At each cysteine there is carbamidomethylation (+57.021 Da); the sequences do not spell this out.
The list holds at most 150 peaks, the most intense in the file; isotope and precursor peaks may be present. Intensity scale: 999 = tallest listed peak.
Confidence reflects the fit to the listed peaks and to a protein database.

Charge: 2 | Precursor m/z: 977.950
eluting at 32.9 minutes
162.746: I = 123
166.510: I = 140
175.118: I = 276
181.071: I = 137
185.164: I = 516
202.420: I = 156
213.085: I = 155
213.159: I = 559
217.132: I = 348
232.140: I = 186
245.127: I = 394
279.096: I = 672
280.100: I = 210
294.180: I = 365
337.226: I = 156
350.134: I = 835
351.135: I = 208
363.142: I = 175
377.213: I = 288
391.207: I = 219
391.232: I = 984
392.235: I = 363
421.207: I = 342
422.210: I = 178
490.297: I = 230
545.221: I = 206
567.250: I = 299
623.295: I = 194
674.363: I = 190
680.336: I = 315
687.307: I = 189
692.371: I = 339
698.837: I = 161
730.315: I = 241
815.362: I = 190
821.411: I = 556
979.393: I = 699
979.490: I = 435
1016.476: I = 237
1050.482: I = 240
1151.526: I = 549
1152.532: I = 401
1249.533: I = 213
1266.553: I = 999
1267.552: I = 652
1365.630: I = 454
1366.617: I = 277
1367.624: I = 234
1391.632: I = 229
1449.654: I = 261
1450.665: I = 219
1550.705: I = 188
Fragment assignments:
ion	m/z
y_10	1266.553
y_10 isotope	1267.552
b_2	213.159
y_6	821.411
y_9	1151.526
a_2	185.164
y_11	1365.630
y_9 isotope	1152.532
y_5	692.371
y_3	377.213
y_1	175.118
y_8	1050.482
y_4	490.297
y_10-NH3	1249.533
y_5-H2O	674.363
Sequence: VLETM[+15.9949]VDTNDEW[+15.9949]ITTR
Posterior probability: 0.90
PTMs: oxidation on M5 and oxidation on W12
Elemental formula: C82H131N21O32S
Matched intensity: 37%
Backbone bonds with an ion: 10 of 15
Taxon: Flavobacterium johnsoniae
Observed mass: 1953.885 Da
Order not shown by the fragments: V1-L2, E3-M5, N9-D10

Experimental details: Sample from Flavobacterium johnsoniae UW101. Sample details: strain: UW101; material: soluble fraction; extract: SDS-PAGE gel bands, trypsin digest. Proteins were digested with trypsin. Data acquired on Orbitrap Fusion Lumos.